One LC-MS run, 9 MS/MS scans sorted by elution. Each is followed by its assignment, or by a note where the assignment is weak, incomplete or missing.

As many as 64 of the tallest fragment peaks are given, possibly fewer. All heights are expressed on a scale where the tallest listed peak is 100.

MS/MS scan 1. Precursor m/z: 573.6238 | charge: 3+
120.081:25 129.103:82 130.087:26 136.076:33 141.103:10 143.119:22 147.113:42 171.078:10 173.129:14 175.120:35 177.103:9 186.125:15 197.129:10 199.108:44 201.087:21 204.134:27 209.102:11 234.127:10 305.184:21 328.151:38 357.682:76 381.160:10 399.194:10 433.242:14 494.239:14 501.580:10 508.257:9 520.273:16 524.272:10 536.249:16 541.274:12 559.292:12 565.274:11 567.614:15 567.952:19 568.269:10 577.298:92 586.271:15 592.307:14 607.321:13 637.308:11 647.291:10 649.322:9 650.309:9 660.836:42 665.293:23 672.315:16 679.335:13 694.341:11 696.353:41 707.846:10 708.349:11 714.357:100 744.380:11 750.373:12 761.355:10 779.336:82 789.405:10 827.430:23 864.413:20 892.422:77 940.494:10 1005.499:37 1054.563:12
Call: [Formyl]-VAEAHENIIHGSGATGK, very likely
Precursor mass error: +6.5 ppm
Bond coverage: 15 of 16
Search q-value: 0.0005
Measured neutral mass: 1717.850 Da
Peak annotations:
129.103,y1-H2O
130.087,y1-NH3
147.113,y1
186.125,y2-H2O
199.108,b2
201.087,internal-AE
204.134,y2
209.102,internal-AH
305.184,y3
328.151,b3
357.682,y8^2+
381.160,b7-H2O^2+
399.194,b4
433.242,y5
494.239,internal-HENI
508.257,a5
520.273,y6
536.249,b5
559.292,y7-H2O
567.614,precursor-H2O^3+
567.952,precursor-NH3^3+
577.298,y7
592.307,y12^2+
660.836,y13^2+
665.293,b6
672.315,b13^2+
696.353,y14^2+
707.846,b14^2+
708.349,b14^2+ isotope
714.357,y8
779.336,b7
827.430,y9
892.422,b8
1005.499,b9
1054.563,y11

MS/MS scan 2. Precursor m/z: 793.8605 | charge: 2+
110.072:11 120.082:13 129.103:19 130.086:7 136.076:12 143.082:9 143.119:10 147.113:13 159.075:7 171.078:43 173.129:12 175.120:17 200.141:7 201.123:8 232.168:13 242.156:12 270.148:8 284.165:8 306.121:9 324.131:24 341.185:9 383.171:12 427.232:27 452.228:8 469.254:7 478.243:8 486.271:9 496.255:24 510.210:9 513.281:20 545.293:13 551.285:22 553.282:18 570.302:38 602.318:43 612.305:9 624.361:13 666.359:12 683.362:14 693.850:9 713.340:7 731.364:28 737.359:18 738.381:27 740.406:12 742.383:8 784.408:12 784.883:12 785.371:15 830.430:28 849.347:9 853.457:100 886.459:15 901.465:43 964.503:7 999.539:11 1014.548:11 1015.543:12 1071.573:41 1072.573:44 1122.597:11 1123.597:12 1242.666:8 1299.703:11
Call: not identified
Measured neutral mass: 1585.706 Da

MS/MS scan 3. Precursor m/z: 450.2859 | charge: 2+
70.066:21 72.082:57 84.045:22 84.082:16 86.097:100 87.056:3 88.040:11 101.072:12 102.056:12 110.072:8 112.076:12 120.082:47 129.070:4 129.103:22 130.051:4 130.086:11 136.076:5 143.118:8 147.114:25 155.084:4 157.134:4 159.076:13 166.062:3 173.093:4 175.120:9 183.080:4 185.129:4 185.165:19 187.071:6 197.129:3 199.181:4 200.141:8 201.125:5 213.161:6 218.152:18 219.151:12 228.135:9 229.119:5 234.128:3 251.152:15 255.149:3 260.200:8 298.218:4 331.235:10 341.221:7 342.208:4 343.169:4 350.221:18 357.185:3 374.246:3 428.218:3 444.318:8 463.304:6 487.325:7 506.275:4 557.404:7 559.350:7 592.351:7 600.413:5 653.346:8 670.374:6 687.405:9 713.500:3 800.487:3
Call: LVENILAK, very likely
Precursor mass error: +9.4 ppm
Bond coverage: 6 of 7
Measured neutral mass: 898.557 Da
Peak annotations:
72.082,Imm-V
84.045,Imm-E-H2O
84.082,Imm-K-NH3
86.097,Imm-L/I
87.056,Imm-N
102.056,Imm-E
129.103,y1-H2O
130.086,y1-NH3
147.114,y1
185.165,a2
200.141,y2-H2O
201.125,y2-NH3
213.161,b2
218.152,y2
331.235,y3
341.221,internal-NIL
342.208,b3
444.318,y4
670.374,y6-NH3
687.405,y6

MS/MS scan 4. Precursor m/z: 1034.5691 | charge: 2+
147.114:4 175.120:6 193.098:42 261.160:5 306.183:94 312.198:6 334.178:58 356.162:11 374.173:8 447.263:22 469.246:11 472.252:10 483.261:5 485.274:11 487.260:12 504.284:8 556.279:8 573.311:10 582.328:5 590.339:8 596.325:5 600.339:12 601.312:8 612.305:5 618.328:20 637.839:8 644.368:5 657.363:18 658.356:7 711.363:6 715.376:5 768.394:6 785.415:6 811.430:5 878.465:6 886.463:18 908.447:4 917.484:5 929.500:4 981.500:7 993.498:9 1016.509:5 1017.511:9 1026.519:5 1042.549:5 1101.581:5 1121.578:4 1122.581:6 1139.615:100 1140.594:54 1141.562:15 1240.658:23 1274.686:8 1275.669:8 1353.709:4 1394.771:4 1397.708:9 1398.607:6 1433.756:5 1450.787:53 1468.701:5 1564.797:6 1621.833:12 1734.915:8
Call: [Carbamidomethyl]-YILGNPLTPGVTQGPQIDK, likely
Measured neutral mass: 2067.124 Da
Peak annotations:
147.114,y1
193.098,a1
306.183,a2
334.178,b2
447.263,b3
483.261,internal-PGVTQ
485.274,y4-H2O
504.284,b4
582.328,y5-H2O
600.339,y5
612.305,y12-NH3^2+
618.328,b5
657.363,y6
715.376,b6
768.394,y7-NH3
785.415,y7
811.430,y16^2+
886.463,y8
929.500,b8
1042.549,y10
1121.578,y11-H2O
1122.581,y11-NH3
1139.615,y11
1240.658,y12
1433.756,y14-NH3
1450.787,y14
1621.833,y16
1734.915,y17

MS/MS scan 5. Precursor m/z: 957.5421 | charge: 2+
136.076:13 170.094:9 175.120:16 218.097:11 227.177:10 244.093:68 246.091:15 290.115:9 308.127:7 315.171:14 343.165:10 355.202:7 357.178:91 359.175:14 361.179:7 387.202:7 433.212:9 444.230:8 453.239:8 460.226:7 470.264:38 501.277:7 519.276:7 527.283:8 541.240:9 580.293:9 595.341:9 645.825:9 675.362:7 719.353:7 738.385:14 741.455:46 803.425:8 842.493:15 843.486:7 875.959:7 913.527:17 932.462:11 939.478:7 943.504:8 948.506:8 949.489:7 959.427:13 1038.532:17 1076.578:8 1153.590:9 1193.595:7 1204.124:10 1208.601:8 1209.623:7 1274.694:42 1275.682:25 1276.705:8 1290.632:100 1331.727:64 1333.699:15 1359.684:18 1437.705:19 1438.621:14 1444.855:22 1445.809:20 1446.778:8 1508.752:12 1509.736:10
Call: DQLLLGPTYATPKVLEK[Formyl], toss-up or DQLLLGPTYATPK[Formyl]VLEK, long shot
Positional isomers that this scan does not fully resolve.
Measured neutral mass: 1913.070 Da
Peak annotations, taking the likeliest candidate:
136.076,Imm-Y
244.093,b2
357.178,b3
433.212,internal-PTYA
453.239,b4-NH3
470.264,b4
741.455,y6
842.493,y7
913.527,y8
1076.578,y9
1274.694,y11
1331.727,y12

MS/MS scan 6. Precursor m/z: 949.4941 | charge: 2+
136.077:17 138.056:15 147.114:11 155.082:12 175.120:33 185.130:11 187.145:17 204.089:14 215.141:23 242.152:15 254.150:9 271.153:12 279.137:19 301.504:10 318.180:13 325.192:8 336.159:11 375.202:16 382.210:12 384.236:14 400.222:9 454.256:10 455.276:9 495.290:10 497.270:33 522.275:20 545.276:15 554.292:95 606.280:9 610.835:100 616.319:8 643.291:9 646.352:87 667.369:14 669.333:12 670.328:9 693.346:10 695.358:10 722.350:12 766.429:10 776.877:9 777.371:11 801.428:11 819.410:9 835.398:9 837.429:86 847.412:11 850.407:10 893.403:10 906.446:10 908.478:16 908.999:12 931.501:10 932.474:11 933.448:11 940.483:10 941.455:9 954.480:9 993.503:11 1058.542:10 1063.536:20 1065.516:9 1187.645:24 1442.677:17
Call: TILQC[Trioxidation]ALNRPAFFAER, very likely
Precursor mass error: +11.6 ppm
Bond coverage: 10 of 15
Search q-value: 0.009
Measured neutral mass: 1896.974 Da
Peak annotations:
175.120,y1
185.130,internal-AL
187.145,a2
215.141,b2
242.152,internal-LQ
271.153,internal-NR
375.202,y3
384.236,internal-LNR
455.276,internal-ALNR
497.270,y8^2+
522.275,y4
554.292,y9^2+
610.835,y10^2+
646.352,y11^2+
669.333,y5
776.877,y13-H2O^2+
777.371,y13-NH3^2+
837.429,y7
940.483,precursor-H2O^2+

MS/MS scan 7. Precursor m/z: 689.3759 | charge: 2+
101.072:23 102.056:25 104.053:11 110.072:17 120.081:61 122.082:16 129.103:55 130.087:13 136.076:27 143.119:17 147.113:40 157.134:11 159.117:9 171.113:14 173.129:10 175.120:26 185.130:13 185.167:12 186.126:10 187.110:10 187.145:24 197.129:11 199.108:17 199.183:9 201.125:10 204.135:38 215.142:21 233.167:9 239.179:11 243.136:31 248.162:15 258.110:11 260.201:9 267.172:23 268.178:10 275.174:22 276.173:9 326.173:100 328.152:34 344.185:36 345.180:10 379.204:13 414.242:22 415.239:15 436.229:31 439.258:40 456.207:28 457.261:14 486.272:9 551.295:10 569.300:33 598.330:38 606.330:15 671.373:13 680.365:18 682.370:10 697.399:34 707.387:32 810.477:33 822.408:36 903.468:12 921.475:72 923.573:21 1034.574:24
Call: [Formyl]-TLTIVDTGIGMTK, very likely
Precursor mass error: +11.0 ppm
Bond coverage: 10 of 12
Measured neutral mass: 1376.737 Da
Peak annotations:
102.056,a1
104.053,Imm-M
129.103,y1-H2O
130.087,y1-NH3
143.119,internal-GI-CO
147.113,y1
171.113,internal-GI
215.142,a2
243.136,b2
248.162,y2
326.173,b3-H2O
344.185,b3
345.180,y7-H2O^2+
379.204,y3
436.229,y4
439.258,b4-H2O
457.261,b4
606.330,y6
671.373,b6
680.365,precursor-H2O^2+
707.387,y7
822.408,y8
903.468,y9-H2O
921.475,y9
1034.574,y10

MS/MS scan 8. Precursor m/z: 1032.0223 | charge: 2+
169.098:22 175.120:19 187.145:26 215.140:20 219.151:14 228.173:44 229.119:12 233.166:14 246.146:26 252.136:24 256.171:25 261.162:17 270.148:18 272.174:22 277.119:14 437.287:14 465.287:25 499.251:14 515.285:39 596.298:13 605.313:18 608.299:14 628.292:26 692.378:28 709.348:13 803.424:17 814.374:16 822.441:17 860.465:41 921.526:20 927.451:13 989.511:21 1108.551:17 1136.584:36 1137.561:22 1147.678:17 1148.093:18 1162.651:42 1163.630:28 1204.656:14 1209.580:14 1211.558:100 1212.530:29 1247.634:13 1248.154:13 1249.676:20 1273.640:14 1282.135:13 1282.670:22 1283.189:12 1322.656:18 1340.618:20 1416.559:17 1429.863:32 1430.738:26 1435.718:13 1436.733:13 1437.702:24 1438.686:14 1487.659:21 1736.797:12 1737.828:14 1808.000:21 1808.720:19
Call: [Carbamidomethyl]-VVAGDEWLFEGPGTYIPR, likely
Measured neutral mass: 2062.030 Da
Peak annotations:
175.120,y1
228.173,a2
272.174,y2
499.251,b5
628.292,b6
814.374,b7
860.465,y8
927.451,b8
989.511,y9
1136.584,y10
1249.676,y11
1435.718,y12
1436.733,y12 isotope
1736.797,y15

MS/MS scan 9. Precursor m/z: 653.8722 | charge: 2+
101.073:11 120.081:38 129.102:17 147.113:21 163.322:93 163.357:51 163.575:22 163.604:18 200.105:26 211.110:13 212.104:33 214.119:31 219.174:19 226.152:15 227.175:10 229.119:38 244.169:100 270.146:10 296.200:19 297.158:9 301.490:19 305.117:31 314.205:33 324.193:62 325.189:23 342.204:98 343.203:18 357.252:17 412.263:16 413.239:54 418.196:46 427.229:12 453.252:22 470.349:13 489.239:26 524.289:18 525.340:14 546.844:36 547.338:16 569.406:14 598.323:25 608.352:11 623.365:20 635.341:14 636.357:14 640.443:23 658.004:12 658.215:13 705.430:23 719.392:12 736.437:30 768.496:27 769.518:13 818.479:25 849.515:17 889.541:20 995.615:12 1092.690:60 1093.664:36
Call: [Formyl]-EFLALASSSLLK, long shot
Measured neutral mass: 1305.730 Da
Peak annotations:
120.081,Imm-F
129.102,y1-H2O
147.113,y1
305.117,b2
418.196,b3
489.239,b4
547.338,y5
889.541,y9

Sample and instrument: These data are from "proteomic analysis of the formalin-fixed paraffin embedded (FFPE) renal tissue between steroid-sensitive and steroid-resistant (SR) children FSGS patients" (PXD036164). Sample: Homo sapiens. Experimental condition: material: kidney biopsy, formalin-fixed paraffin-embedded; clinical group: focal segmental glomerulosclerosis (children). The proteins were cleaved with trypsin. MS/MS on Q Exactive HF, fragmentation by HCD.